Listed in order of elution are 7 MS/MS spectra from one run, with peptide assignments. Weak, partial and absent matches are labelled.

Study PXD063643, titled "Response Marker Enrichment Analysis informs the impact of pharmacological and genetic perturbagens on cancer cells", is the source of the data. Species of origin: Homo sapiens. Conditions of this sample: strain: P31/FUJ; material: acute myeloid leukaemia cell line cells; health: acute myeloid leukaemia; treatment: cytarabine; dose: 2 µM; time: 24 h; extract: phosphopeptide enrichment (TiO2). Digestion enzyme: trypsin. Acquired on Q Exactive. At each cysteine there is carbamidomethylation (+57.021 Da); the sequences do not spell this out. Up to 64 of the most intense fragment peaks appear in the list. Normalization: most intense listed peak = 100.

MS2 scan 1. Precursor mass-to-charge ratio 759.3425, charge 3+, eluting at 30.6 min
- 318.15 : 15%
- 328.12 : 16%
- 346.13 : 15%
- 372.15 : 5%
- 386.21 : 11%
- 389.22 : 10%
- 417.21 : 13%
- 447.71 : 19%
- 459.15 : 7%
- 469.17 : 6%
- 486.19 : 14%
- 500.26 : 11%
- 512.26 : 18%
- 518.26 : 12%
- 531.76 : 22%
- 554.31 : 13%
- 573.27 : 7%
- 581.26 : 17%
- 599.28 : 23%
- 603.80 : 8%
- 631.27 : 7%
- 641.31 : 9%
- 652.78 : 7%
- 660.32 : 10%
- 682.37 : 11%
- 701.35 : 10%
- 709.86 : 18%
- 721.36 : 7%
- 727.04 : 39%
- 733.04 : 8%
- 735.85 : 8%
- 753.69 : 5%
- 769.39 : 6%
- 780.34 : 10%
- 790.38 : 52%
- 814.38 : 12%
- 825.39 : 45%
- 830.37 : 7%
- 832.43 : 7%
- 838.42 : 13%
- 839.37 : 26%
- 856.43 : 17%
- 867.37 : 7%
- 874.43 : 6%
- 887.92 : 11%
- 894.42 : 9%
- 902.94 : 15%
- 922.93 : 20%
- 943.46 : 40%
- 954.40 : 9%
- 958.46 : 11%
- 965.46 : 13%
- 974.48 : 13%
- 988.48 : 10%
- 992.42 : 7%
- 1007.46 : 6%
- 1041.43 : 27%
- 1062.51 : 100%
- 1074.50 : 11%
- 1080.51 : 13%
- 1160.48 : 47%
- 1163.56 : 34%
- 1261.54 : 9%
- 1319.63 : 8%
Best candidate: DQQNLPYGVTPAS[+79.9663]PSGHSQGR (almost certain, 99%)
Matched peaks:
- 318.15 : 15% <?>
- 328.12 : 16% <?>
- 346.13 : 15% <?>
- 372.15 : 5% <b3>
- 386.21 : 11% <?>
- 389.22 : 10% <?>
- 417.21 : 13% <internal PYGV>
- 447.71 : 19% <y9-H3PO4(2+)>
- 459.15 : 7% <?>
- 469.17 : 6% <b4-NH3>
- 486.19 : 14% <b4>
- 500.26 : 11% <?>
- 512.26 : 18% <?>
- 518.26 : 12% <?>
- 531.76 : 22% <y11-H3PO4(2+)>
- 554.31 : 13% <?>
- 573.27 : 7% <?>
- 581.26 : 17% <b5-H2O>
- 599.28 : 23% <b5>
- 603.80 : 8% <?>
- 631.27 : 7% <y12(2+)>
- 641.31 : 9% <y6>
- 652.78 : 7% <?>
- 660.32 : 10% <y14-H3PO4(2+)>
- 682.37 : 11% <?>
- 701.35 : 10% <?>
- 709.86 : 18% <?>
- 721.36 : 7% <?>
- 727.04 : 39% <?>
- 733.04 : 8% <?>
- 735.85 : 8% <?>
- 753.69 : 5% <?>
- 769.39 : 6% <?>
- 780.34 : 10% <?>
- 790.38 : 52% <y16-H3PO4(2+)>
- 814.38 : 12% <?>
- 825.39 : 45% <y8>
- 830.37 : 7% <y16-H2O(2+)>
- 832.43 : 7% <?>
- 838.42 : 13% <?>
- 839.37 : 26% <y16(2+)>
- 856.43 : 17% <?>
- 867.37 : 7% <?>
- 874.43 : 6% <?>
- 887.92 : 11% <?>
- 894.42 : 9% <y9-H3PO4>
- 902.94 : 15% <?>
- 922.93 : 20% <?>
- 943.46 : 40% <?>
- 954.40 : 9% <?>
- 958.46 : 11% <?>
- 965.46 : 13% <y10-H3PO4>
- 974.48 : 13% <?>
- 988.48 : 10% <?>
- 992.42 : 7% <?>
- 1007.46 : 6% <?>
- 1041.43 : 27% <?>
- 1062.51 : 100% <y11-H3PO4>
- 1074.50 : 11% <?>
- 1080.51 : 13% <?>
- 1160.48 : 47% <y11>
- 1163.56 : 34% <y12-H3PO4>
- 1261.54 : 9% <y12>
- 1319.63 : 8% <y14-H3PO4>

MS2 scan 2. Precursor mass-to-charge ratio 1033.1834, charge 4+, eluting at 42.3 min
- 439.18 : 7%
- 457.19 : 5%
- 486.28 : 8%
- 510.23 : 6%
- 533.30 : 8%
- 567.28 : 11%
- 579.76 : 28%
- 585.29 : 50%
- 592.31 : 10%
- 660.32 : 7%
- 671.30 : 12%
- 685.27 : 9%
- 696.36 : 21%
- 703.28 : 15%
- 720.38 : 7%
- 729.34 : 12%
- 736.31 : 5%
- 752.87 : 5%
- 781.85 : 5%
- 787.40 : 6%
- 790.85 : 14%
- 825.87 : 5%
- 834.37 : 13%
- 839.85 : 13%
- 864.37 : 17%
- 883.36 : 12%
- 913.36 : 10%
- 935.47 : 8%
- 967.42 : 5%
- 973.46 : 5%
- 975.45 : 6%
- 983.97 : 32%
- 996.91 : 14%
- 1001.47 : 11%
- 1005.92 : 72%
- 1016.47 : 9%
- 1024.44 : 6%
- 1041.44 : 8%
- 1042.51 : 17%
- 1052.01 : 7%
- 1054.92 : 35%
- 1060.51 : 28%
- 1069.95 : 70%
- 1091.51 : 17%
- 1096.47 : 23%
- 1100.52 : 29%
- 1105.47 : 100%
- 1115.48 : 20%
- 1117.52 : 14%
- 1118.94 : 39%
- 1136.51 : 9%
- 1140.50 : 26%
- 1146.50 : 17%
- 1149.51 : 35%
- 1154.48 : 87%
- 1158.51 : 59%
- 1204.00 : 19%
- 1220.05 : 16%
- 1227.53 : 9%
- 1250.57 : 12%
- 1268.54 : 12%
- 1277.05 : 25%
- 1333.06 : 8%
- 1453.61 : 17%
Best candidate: FSPFLQTAEDNTQDEVAGAPADHHGPS[+79.9663]DEEQGSPPEDK (more likely than not, 75%) / FSPFLQTAEDNTQDEVAGAPADHHGPSDEEQGS[+79.9663]PPEDK (less likely, 15%)
Matched peaks under the best match:
- 439.18 : 7% <internal PPED>
- 457.19 : 5% <?>
- 486.28 : 8% <internal PFLQ>
- 510.23 : 6% <?>
- 533.30 : 8% <?>
- 567.28 : 11% <y5-H2O>
- 579.76 : 28% <?>
- 585.29 : 50% <y5>
- 592.31 : 10% <b5>
- 660.32 : 7% <?>
- 671.30 : 12% <?>
- 685.27 : 9% <?>
- 696.36 : 21% <?>
- 703.28 : 15% <?>
- 720.38 : 7% <b6>
- 729.34 : 12% <y7>
- 736.31 : 5% <?>
- 752.87 : 5% <?>
- 781.85 : 5% <?>
- 787.40 : 6% <?>
- 790.85 : 14% <?>
- 825.87 : 5% <?>
- 834.37 : 13% <?>
- 839.85 : 13% <?>
- 864.37 : 17% <y16-H3PO4(2+)>
- 883.36 : 12% <?>
- 913.36 : 10% <y16(2+)>
- 935.47 : 8% <?>
- 967.42 : 5% <b27(3+)>
- 973.46 : 5% <?>
- 975.45 : 6% <?>
- 983.97 : 32% <?>
- 996.91 : 14% <?>
- 1001.47 : 11% <?>
- 1005.92 : 72% <y19-H3PO4(2+)>
- 1016.47 : 9% <?>
- 1024.44 : 6% <?>
- 1041.44 : 8% <y20-H3PO4(2+)>
- 1042.51 : 17% <?>
- 1052.01 : 7% <?>
- 1054.92 : 35% <y19(2+)>
- 1060.51 : 28% <?>
- 1069.95 : 70% <y21-H3PO4(2+)>
- 1091.51 : 17% <?>
- 1096.47 : 23% <?>
- 1100.52 : 29% <?>
- 1105.47 : 100% <y22-H3PO4(2+)>
- 1115.48 : 20% <y10>
- 1117.52 : 14% <?>
- 1118.94 : 39% <y21(2+)>
- 1136.51 : 9% <b10>
- 1140.50 : 26% <?>
- 1146.50 : 17% <?>
- 1149.51 : 35% <?>
- 1154.48 : 87% <y22(2+)>
- 1158.51 : 59% <?>
- 1204.00 : 19% <y23(2+)>
- 1220.05 : 16% <?>
- 1227.53 : 9% <?>
- 1250.57 : 12% <b11>
- 1268.54 : 12% <y24(2+)>
- 1277.05 : 25% <y25-H3PO4(2+)>
- 1333.06 : 8% <?>
- 1453.61 : 17% <y14-H3PO4>

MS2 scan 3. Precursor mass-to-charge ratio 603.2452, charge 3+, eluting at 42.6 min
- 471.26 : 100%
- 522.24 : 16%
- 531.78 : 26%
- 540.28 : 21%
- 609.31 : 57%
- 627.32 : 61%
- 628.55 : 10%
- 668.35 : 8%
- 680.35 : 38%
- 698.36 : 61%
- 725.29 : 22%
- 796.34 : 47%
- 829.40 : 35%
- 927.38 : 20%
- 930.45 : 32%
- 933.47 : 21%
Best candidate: [+42.0106]-AESSESFTMASS[+79.9663]PAQR (highly likely, 90%)
Matched peaks:
- 471.26 : 100% <y4>
- 522.24 : 16% <?>
- 531.78 : 26% <?>
- 540.28 : 21% <y5-H3PO4>
- 609.31 : 57% <?>
- 627.32 : 61% <y6-H3PO4>
- 628.55 : 10% <?>
- 668.35 : 8% <?>
- 680.35 : 38% <?>
- 698.36 : 61% <y7-H3PO4>
- 725.29 : 22% <y6>
- 796.34 : 47% <y7>
- 829.40 : 35% <y8-H3PO4>
- 927.38 : 20% <y8>
- 930.45 : 32% <y9-H3PO4>
- 933.47 : 21% <?>

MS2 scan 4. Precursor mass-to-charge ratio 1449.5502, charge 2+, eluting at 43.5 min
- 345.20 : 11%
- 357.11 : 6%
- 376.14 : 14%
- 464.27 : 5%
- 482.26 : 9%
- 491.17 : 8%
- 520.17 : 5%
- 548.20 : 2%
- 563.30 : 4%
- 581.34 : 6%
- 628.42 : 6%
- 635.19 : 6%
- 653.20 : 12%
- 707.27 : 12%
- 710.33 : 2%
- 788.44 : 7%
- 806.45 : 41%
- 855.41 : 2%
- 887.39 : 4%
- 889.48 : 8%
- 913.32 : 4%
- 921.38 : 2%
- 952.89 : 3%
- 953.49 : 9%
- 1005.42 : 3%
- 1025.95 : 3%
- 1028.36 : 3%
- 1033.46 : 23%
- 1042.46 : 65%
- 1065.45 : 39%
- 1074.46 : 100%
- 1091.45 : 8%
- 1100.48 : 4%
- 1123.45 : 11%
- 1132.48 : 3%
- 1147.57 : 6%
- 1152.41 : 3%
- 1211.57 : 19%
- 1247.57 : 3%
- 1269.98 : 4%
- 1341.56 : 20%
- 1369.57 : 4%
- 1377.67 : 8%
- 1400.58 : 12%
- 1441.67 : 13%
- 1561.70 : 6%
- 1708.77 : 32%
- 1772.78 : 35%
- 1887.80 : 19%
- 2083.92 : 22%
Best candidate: DGDSYDPYDFS[+79.9663]DTEEEM[+15.9949]PQVHTPK (highly likely, 90%)
Matched peaks:
- 345.20 : 11% <?>
- 357.11 : 6% <b4-H2O>
- 376.14 : 14% <?>
- 464.27 : 5% <y4-H2O>
- 482.26 : 9% <y4>
- 491.17 : 8% <internal DPYD>
- 520.17 : 5% <b5-H2O>
- 548.20 : 2% <?>
- 563.30 : 4% <?>
- 581.34 : 6% <y5>
- 628.42 : 6% <?>
- 635.19 : 6% <b6-H2O>
- 653.20 : 12% <b6>
- 707.27 : 12% <?>
- 710.33 : 2% <?>
- 788.44 : 7% <y7-H2O>
- 806.45 : 41% <y7>
- 855.41 : 2% <?>
- 887.39 : 4% <?>
- 889.48 : 8% <y8-CH4SO>
- 913.32 : 4% <b8>
- 921.38 : 2% <?>
- 952.89 : 3% <?>
- 953.49 : 9% <y8>
- 1005.42 : 3% <?>
- 1025.95 : 3% <y17-H3PO4(2+)>
- 1028.36 : 3% <b9>
- 1033.46 : 23% <?>
- 1042.46 : 65% <?>
- 1065.45 : 39% <?>
- 1074.46 : 100% <y18-H3PO4(2+)>
- 1091.45 : 8% <y18-CH4SO(2+)>
- 1100.48 : 4% <?>
- 1123.45 : 11% <y18(2+)>
- 1132.48 : 3% <?>
- 1147.57 : 6% <y10-CH4SO>
- 1152.41 : 3% <?>
- 1211.57 : 19% <y10>
- 1247.57 : 3% <?>
- 1269.98 : 4% <?>
- 1341.56 : 20% <?>
- 1369.57 : 4% <?>
- 1377.67 : 8% <y12-CH4SO>
- 1400.58 : 12% <precursor-H3PO4(2+)>
- 1441.67 : 13% <y12>
- 1561.70 : 6% <?>
- 1708.77 : 32% <?>
- 1772.78 : 35% <y15-H3PO4>
- 1887.80 : 19% <y16-H3PO4>
- 2083.92 : 22% <?>

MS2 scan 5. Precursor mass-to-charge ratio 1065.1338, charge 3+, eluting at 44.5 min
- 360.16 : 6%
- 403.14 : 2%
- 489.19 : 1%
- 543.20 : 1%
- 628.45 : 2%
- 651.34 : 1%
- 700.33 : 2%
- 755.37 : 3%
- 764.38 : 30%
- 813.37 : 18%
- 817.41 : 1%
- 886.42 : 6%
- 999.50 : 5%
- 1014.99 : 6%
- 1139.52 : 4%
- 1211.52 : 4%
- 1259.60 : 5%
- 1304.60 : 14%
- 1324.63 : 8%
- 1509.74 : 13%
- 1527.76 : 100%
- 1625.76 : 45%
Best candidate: MDIETNDTFSDEAVPESSKIS[+79.9663]QENEIGK (more likely than not, 70%) / MDIETNDTFSDEAVPES[+79.9663]SKISQENEIGK (less likely, 10%) / MDIETNDTFSDEAVPESS[+79.9663]KISQENEIGK (less likely, 10%)
Matched peaks under the best match:
- 360.16 : 6% <b3>
- 403.14 : 2% <internal SDEA>
- 489.19 : 1% <b4>
- 543.20 : 1% <?>
- 628.45 : 2% <?>
- 651.34 : 1% <y12-H3PO4(2+)>
- 700.33 : 2% <y12(2+)>
- 755.37 : 3% <?>
- 764.38 : 30% <y14-H3PO4(2+)>
- 813.37 : 18% <y14(2+)>
- 817.41 : 1% <y7>
- 886.42 : 6% <y8-H3PO4>
- 999.50 : 5% <y9-H3PO4>
- 1014.99 : 6% <y19-H3PO4(2+)>
- 1139.52 : 4% <?>
- 1211.52 : 4% <?>
- 1259.60 : 5% <?>
- 1304.60 : 14% <?>
- 1324.63 : 8% <?>
- 1509.74 : 13% <?>
- 1527.76 : 100% <y14-H3PO4>
- 1625.76 : 45% <y14>

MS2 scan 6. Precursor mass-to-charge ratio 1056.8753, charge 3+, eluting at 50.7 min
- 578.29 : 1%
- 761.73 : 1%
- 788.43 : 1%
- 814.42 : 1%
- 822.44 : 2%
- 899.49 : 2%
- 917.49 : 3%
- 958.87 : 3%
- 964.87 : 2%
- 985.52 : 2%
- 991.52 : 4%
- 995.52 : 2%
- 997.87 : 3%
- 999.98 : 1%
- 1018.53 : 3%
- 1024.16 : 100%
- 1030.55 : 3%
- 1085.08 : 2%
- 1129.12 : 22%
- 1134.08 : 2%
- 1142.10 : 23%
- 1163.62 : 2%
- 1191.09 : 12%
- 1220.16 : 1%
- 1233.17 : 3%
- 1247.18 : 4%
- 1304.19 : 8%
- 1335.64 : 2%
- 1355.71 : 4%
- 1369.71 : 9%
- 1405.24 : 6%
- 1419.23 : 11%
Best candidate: LFDQQLS[+79.9663]PGLRPRPQVPGEANPINMVSK (highly likely, 90%)
Matched peaks:
- 578.29 : 1% <y5>
- 761.73 : 1% <?>
- 788.43 : 1% <y7>
- 814.42 : 1% <b7-H3PO4>
- 822.44 : 2% <?>
- 899.49 : 2% <?>
- 917.49 : 3% <y17(2+)>
- 958.87 : 3% <?>
- 964.87 : 2% <?>
- 985.52 : 2% <?>
- 991.52 : 4% <?>
- 995.52 : 2% <y18(2+)>
- 997.87 : 3% <?>
- 999.98 : 1% <?>
- 1018.53 : 3% <?>
- 1024.16 : 100% <?>
- 1030.55 : 3% <?>
- 1085.08 : 2% <b20-H3PO4(2+)>
- 1129.12 : 22% <y21(2+)>
- 1134.08 : 2% <b20(2+)>
- 1142.10 : 23% <b21-H3PO4(2+)>
- 1163.62 : 2% <y22-H3PO4(2+)>
- 1191.09 : 12% <b21(2+)>
- 1220.16 : 1% <y23-H3PO4(2+)>
- 1233.17 : 3% <?>
- 1247.18 : 4% <b23-H3PO4(2+)>
- 1304.19 : 8% <b24-H3PO4(2+)>
- 1335.64 : 2% <b11>
- 1355.71 : 4% <y13>
- 1369.71 : 9% <b25-H3PO4(2+)>
- 1405.24 : 6% <?>
- 1419.23 : 11% <b26-H3PO4(2+)>

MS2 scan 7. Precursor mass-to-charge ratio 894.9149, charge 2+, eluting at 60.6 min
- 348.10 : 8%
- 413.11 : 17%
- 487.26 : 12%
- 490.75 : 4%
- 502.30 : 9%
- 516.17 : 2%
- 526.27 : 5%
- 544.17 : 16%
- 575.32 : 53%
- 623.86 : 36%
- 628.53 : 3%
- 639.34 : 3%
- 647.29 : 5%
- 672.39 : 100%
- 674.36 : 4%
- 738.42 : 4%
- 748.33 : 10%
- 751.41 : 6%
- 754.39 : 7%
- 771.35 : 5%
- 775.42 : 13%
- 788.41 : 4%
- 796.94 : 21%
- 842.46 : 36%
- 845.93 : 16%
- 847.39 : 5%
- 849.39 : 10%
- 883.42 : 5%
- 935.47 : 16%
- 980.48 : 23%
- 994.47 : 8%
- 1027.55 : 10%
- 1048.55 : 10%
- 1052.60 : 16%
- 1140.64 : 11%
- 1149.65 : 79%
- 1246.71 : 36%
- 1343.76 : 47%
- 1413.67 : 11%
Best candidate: T[+79.9663]PS[+79.9663]PPPPIPEDIALGK (highly likely, 90%)
Matched peaks:
- 348.10 : 8% <b3-H3PO4>
- 413.11 : 17% <?>
- 487.26 : 12% <?>
- 490.75 : 4% <?>
- 502.30 : 9% <internal PPPPI>
- 516.17 : 2% <?>
- 526.27 : 5% <?>
- 544.17 : 16% <?>
- 575.32 : 53% <y11(2+)>
- 623.86 : 36% <y12(2+)>
- 628.53 : 3% <?>
- 639.34 : 3% <internal PEDIAL>
- 647.29 : 5% <?>
- 672.39 : 100% <y13(2+)>
- 674.36 : 4% <?>
- 738.42 : 4% <?>
- 748.33 : 10% <?>
- 751.41 : 6% <?>
- 754.39 : 7% <?>
- 771.35 : 5% <?>
- 775.42 : 13% <?>
- 788.41 : 4% <?>
- 796.94 : 21% <?>
- 842.46 : 36% <y8>
- 845.93 : 16% <precursor-H3PO4(2+)>
- 847.39 : 5% <?>
- 849.39 : 10% <b8-H3PO4>
- 883.42 : 5% <?>
- 935.47 : 16% <?>
- 980.48 : 23% <?>
- 994.47 : 8% <?>
- 1027.55 : 10% <?>
- 1048.55 : 10% <?>
- 1052.60 : 16% <y10>
- 1140.64 : 11% <?>
- 1149.65 : 79% <y11>
- 1246.71 : 36% <y12>
- 1343.76 : 47% <y13>
- 1413.67 : 11% <?>